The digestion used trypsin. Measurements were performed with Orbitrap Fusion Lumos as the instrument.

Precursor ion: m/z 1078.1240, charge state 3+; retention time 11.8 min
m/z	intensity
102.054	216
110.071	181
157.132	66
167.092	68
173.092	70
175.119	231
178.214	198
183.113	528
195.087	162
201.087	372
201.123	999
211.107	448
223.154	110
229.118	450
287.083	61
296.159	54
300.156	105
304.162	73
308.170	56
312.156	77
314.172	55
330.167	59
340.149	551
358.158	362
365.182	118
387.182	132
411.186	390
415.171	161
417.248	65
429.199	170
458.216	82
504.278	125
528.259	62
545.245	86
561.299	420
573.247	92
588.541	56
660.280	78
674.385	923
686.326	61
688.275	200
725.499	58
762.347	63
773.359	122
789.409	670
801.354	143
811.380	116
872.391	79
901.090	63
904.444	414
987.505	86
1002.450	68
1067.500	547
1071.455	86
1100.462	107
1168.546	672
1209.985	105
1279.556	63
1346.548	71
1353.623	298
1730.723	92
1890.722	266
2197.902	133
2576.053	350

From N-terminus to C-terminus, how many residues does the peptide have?
The peptide has 29 residues.

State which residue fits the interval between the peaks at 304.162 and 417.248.
The gap equals 113.086 and corresponds to leucine or isoleucine (L/I), which has a residue mass of 113.084.

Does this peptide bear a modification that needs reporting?
Yes, as follows: carbamidomethylation on C14, carbamidomethylation on C16 and carbamidomethylation on C17.

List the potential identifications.
EVEALDSAGYGHIC(cam)GC(cam)C(cam)GQTYDDLGSLER - 0.99

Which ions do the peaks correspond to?
102.054 [a1] | 110.071 [immonium H] | 167.092 [internal-GH-CO] | 173.092 [internal-EA-CO] | 175.119 [y1] | 195.087 [internal-GH] | 201.087 [internal-EA] | 201.123 [a2] | 211.107 [b2-H2O] | 229.118 [b2] | 296.159 [internal-EAL-H2O] | 300.156 [internal-VEA] | 304.162 [y2] | 308.170 [internal-GHI] | 314.172 [internal-EAL] | 330.167 [a3] | 340.149 [b3-H2O] | 358.158 [b3] | 411.186 [b4-H2O] | 415.171 [internal-GYGH] | 417.248 [y3] | 429.199 [b4] | 504.278 [y4] | 561.299 [y5] | 674.385 [y6] | 789.409 [y7] | 872.391 [b9] | 904.444 [y8] | 1067.500 [y9] | 1168.546 [y10] | 1353.623 [y12] | 1730.723 [y15] | 1890.722 [y16] | 2197.902 [y19] | 2576.053 [y23]

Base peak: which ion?
The ion observed at m/z 201.123 is a2. It represents the first 2 residues (EV), charge 1+, minus CO.

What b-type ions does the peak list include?
b2, b3, b4 and b9.

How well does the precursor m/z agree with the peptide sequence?
Theoretical m/z = 1078.1254, thus error = -1.3 ppm.